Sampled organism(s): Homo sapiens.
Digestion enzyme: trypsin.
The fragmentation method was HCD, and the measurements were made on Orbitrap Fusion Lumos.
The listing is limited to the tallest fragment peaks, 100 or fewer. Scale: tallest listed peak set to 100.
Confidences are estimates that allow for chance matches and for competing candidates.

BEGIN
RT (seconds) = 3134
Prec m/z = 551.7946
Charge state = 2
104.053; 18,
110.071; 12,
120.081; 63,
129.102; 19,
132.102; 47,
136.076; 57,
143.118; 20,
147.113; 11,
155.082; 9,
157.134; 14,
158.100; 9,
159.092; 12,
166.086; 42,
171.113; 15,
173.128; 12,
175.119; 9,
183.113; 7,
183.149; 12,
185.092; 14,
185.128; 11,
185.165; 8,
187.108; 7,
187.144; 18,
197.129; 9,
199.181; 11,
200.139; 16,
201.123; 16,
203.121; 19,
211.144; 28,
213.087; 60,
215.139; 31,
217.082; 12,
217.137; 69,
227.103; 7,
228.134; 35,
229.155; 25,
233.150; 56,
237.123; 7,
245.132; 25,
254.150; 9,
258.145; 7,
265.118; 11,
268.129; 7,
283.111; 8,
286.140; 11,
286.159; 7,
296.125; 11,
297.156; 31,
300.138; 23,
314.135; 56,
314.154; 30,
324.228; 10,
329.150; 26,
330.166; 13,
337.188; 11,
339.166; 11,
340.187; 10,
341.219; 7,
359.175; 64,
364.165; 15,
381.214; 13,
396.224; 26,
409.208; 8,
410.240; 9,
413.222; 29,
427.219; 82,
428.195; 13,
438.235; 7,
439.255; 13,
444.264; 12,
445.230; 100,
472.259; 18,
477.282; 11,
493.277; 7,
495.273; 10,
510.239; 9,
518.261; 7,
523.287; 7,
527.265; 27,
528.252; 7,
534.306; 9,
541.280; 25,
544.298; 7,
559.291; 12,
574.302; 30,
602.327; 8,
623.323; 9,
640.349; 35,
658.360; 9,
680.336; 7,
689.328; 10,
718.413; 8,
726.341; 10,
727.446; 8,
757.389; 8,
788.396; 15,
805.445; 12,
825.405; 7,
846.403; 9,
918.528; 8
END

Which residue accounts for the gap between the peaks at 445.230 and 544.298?
Delta = 99.068; match: valine (V) (residue mass 99.068).

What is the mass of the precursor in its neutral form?
The calculation (m/z − 1.00728) × 2 returns 1101.575 Da.

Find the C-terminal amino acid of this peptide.
L/I (leucine or isoleucine).

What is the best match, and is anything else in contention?
MINLSVPDTI (confidence 0.99)

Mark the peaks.
y1 132.10, y2 233.15, y4 445.23, y5 544.30, b2 245.13, b3 359.18, b4 472.26, b5 559.29, b6 658.36, y2-H2O 215.14, y3-H2O 330.17, y4-H2O 427.22, b5-H2O 541.28, b6-H2O 640.35, a2 217.14, a4 444.26, int. PDT-H2O 296.13, int. PDT 314.14, int. INL 341.22, Imm-M 104.05

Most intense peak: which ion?
Assignment for m/z 445.230: y4, i.e. the last 4 residues (PDTI), charge 1+.

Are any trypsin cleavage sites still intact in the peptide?
No.

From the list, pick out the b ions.
b2, b3, b4, b5 and b6.